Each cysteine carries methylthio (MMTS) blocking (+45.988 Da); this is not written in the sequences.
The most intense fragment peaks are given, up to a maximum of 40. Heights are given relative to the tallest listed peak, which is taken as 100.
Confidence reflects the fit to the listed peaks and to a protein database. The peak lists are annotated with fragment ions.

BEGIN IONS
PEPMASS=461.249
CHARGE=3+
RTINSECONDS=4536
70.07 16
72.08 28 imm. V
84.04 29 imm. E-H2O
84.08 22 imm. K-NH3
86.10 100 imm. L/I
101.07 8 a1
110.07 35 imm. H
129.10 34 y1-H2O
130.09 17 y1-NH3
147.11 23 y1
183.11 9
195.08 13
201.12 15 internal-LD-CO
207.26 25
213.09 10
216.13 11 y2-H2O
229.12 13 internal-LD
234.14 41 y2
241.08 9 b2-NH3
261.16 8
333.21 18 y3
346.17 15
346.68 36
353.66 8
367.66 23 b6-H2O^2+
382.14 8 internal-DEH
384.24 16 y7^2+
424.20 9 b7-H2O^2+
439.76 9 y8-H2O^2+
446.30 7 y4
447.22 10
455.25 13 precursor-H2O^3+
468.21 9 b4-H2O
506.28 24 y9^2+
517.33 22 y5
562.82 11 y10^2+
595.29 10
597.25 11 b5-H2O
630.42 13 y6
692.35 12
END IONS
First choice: QELDEHIAIVSK, 99%
Modifications: none
Monoisotopic mass: 1380.7249 Da
Intensity explained: 77%
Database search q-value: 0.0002
Taxon: Mus musculus
Measured neutral mass: 1380.725 Da

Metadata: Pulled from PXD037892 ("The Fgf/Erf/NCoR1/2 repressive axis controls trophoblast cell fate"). Source species: Mus musculus. Sample conditions: strain: TSGFP trophoblast stem cell line; material: trophoblast stem cells; genotype: Tbl1x-3xFlag overexpression; treatment: PD0325901; dose: 3 µM; extract: anti-FLAG co-immunoprecipitation of nuclear extract, on-bead digest; method: Q Exactive HF. Digestion protease: trypsin. Fragmented by HCD.